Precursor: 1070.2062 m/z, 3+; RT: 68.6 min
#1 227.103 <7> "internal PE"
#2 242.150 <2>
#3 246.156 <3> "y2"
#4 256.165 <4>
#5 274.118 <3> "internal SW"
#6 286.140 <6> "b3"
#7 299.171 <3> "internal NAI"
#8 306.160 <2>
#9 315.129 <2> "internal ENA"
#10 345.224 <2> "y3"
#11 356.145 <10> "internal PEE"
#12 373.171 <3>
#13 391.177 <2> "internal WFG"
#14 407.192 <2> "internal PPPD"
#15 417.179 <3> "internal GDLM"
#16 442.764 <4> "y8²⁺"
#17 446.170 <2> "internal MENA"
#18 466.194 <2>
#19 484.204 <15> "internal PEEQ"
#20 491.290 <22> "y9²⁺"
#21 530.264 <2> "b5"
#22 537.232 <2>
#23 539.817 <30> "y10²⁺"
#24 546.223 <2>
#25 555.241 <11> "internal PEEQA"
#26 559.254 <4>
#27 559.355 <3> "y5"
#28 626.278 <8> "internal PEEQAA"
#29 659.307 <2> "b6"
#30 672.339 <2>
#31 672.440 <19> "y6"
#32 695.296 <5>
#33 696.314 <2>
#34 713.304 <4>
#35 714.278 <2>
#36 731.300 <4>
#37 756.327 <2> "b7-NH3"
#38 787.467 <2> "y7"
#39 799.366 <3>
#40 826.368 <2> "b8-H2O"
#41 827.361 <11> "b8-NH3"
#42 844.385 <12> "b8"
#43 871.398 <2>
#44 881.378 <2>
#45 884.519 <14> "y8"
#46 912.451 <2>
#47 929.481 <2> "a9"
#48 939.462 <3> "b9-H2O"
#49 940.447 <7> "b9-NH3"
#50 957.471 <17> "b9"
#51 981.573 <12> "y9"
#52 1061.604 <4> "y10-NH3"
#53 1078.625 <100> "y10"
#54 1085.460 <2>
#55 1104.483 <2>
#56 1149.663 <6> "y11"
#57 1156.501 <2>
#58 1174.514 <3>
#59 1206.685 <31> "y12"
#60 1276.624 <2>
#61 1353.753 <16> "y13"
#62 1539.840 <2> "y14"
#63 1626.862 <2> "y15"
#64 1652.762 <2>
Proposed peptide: IGDLMENAIPEEQAASWFGAPPPDLTLVAR
Probability: 98%
Bonds covered: 18 of 29
From protein: Ubiquinol--cytochrome c reductase, cytochrome C1 (VSAL_I2660, B6ELJ1)
Position in protein: 86-115
Protein's organism: Aliivibrio salmonicida
Measured neutral mass: 3207.597 Da
Order not fixed by the main ion series: I1-D3, L4-M5, N7-A8, P10-A15, T26-L27, A29-R30

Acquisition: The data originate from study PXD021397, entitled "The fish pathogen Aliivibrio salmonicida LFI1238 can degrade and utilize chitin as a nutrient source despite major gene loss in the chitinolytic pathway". The sample was prepared from Aliivibrio salmonicida LFI1238. The digest was prepared with trypsin. Data were collected with HCD fragmentation on Q Exactive.